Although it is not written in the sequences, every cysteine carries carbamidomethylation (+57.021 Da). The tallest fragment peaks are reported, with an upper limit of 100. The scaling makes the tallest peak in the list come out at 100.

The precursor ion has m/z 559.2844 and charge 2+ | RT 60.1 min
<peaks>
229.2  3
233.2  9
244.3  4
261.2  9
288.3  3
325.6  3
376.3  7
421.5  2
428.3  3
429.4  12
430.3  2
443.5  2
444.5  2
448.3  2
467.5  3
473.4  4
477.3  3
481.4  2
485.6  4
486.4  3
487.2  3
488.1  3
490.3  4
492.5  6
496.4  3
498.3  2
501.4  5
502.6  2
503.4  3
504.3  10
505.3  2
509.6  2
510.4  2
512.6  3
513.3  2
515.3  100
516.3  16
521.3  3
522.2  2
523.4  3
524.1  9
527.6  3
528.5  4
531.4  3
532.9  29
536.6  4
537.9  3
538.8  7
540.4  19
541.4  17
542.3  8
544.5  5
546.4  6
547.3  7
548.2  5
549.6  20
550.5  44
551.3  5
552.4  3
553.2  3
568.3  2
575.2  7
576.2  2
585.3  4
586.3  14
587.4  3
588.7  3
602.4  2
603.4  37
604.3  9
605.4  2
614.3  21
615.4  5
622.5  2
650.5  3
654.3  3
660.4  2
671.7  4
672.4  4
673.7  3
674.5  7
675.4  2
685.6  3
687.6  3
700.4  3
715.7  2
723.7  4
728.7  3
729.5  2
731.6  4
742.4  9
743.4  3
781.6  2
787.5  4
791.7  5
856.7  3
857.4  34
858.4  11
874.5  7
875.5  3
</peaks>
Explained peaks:
ion	m/z
y4	515.3
y5	614.3
y6	742.4
y7	857.4
y7^2	429.4
b2	261.2
b3	376.3
b4	504.3
b5	603.4
b6	700.4
y4-17	498.3
b5-18	585.3
b5-17	586.3
a2	233.2
parent-18^2	550.5
b4 isotope	505.3
y4 isotope	516.3
b5-17 isotope	587.4
b5 isotope	604.3
y5 isotope	615.4
y6 isotope	743.4
y7 isotope	858.4
Potential peptides:
1. FLDQVPNER 99%
Share of listed intensity explained: 52%
Cleavages seen: 5 of 8
Neutral mass: 1116.554 Da
Order not shown by the fragments: F1-L2, N7-R9

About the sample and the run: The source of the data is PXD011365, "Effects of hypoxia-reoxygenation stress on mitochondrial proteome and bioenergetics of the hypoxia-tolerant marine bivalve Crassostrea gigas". The sample was taken from Magallana gigas. The enzyme used for digestion was trypsin. The fragments were produced by CID. Fragment m/z values are accurate only to about 0.5.